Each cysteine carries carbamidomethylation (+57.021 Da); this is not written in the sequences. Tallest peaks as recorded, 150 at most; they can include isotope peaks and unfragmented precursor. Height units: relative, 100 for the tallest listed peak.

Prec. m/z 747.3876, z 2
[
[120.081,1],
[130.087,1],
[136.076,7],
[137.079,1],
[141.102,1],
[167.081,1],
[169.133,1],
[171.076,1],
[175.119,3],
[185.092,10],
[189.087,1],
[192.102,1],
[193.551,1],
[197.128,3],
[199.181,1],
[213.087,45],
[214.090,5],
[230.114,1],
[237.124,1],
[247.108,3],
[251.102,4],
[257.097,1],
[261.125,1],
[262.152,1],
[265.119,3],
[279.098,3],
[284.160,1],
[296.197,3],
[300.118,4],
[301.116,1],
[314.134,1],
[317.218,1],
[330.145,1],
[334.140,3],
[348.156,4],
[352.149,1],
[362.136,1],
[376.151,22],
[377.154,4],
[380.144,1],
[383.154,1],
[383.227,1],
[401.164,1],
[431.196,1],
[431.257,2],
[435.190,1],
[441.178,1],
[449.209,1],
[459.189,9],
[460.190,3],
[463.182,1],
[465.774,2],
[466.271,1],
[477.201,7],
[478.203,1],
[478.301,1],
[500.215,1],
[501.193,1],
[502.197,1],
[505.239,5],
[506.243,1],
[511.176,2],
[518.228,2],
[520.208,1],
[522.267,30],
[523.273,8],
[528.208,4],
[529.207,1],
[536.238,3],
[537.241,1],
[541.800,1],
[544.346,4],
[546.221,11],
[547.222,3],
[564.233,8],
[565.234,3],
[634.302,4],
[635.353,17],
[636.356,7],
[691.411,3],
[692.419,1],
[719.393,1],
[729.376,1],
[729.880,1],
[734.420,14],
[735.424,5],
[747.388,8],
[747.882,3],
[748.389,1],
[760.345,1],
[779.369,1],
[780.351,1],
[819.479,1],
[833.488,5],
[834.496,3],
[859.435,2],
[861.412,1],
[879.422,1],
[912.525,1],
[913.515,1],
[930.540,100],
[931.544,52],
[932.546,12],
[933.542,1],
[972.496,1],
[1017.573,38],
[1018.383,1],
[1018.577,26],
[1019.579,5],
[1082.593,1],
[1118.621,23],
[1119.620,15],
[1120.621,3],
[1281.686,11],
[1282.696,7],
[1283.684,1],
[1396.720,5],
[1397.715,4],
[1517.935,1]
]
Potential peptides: {"PDYTSPVVLPYSR": 0.99}
PTMs: none; Molecular formula: C69H104N16O21; Monoisotopic mass: 1492.7562 Da; Backbone bonds with an ion: 11 of 12; Source protein: Developmentally-regulated GTP-binding protein 1 (DRG1, Q9Y295); Position in protein: 303-315; Observed mass: 1492.761 Da; Order not shown by the fragments: P10-Y11
Marked peaks: Imm-Y = 136.076, Imm-Y isotope = 137.079, internal PV-CO = 169.133, internal TS-H2O = 171.076, y1+ = 175.119, a2+ = 185.092, internal TS = 189.087, internal PV = 197.128, b2+ = 213.087, b2+ isotope = 214.090, internal YT-CO = 237.124, internal YT-H2O = 247.108, internal YS = 251.102, internal PY = 261.125, y2+ = 262.152, internal YT = 265.119, internal DY = 279.098, internal SPV = 284.160, internal PVV = 296.197, internal YTS-H2O = 334.140, a3+ = 348.156, internal YTS = 352.149, internal DYT-H2O = 362.136, b3+ = 376.151, b3+ isotope = 377.154, internal DYT = 380.144, internal SPVV = 383.227, b4-H2O+ = 459.189, b4-H2O+ isotope = 460.190, y8++ = 465.774, y8++ isotope = 466.271, b4+ = 477.201, b4+ isotope = 478.203, y4-NH3+ = 505.239, y4-NH3+ isotope = 506.243, y4+ = 522.267, y4+ isotope = 523.273, a5+ = 536.238, a5+ isotope = 537.241, b5-H2O+ = 546.221, b5-H2O+ isotope = 547.222, b5+ = 564.233, b5+ isotope = 565.234, y5+ = 635.353, y5+ isotope = 636.356, y6+ = 734.420, y6+ isotope = 735.424, precursor++ = 747.388, b7+ = 760.345, y7+ = 833.488, y7+ isotope = 834.496, y8-H2O+ = 912.525, y8-NH3+ = 913.515, y8+ = 930.540, y8+ isotope = 931.544, y8+ 2nd isotope = 932.546, y8+ 3rd isotope = 933.542, b9+ = 972.496, y9+ = 1017.573, y9+ isotope = 1018.577, y9+ 2nd isotope = 1019.579, y10+ = 1118.621, y10+ isotope = 1119.620, y10+ 2nd isotope = 1120.621, y11+ = 1281.686, y11+ isotope = 1282.696, y12+ = 1396.720, y12+ isotope = 1397.715

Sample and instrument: Organism of origin: Homo sapiens. The fragments were produced by HCD.